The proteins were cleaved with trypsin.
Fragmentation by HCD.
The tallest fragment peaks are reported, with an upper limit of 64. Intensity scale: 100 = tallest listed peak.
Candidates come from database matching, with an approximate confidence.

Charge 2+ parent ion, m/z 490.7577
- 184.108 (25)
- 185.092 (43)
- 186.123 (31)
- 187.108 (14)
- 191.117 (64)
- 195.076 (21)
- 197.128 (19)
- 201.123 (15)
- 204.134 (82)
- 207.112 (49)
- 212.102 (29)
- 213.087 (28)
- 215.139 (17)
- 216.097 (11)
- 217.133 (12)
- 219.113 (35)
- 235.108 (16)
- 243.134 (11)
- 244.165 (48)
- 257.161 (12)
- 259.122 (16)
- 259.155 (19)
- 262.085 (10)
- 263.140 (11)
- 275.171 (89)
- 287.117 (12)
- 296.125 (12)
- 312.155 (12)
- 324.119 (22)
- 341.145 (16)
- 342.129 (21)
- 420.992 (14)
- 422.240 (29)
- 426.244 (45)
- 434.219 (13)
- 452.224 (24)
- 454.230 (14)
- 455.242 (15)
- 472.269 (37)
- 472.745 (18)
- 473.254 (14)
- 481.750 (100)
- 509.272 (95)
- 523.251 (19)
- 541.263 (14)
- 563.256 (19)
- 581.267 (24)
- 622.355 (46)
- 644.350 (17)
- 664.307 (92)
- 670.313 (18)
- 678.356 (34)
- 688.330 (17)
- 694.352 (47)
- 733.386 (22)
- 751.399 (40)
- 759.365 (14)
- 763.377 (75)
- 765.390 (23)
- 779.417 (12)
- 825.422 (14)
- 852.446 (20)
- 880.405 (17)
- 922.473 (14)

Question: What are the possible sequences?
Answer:
1. QTELSFAGK (confidence 0.99)

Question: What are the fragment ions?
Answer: {"481.750": "precursor-H2O^2", "509.272": "y5", "275.171": "y3", "204.134": "y2", "622.355": "y6", "751.399": "y7", "186.123": "y2-H2O", "422.240": "y4", "212.102": "b2-H2O", "213.087": "b2-NH3", "733.386": "y7-H2O", "342.129": "b3-NH3", "852.446": "y8", "688.330": "b6-H2O", "341.145": "b3-H2O", "454.230": "b4-H2O", "759.365": "b7-H2O", "187.108": "y2-NH3", "541.263": "b5-H2O", "257.161": "y3-H2O"}

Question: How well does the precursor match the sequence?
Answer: The calculated m/z is 490.7560, so the error is +3.5 ppm.

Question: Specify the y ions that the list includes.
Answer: y2, y3, y4, y5, y6, y7 and y8.

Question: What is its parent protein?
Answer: Isochorismate synthase MenF (menF, Q8KBE9), residues 249 to 257.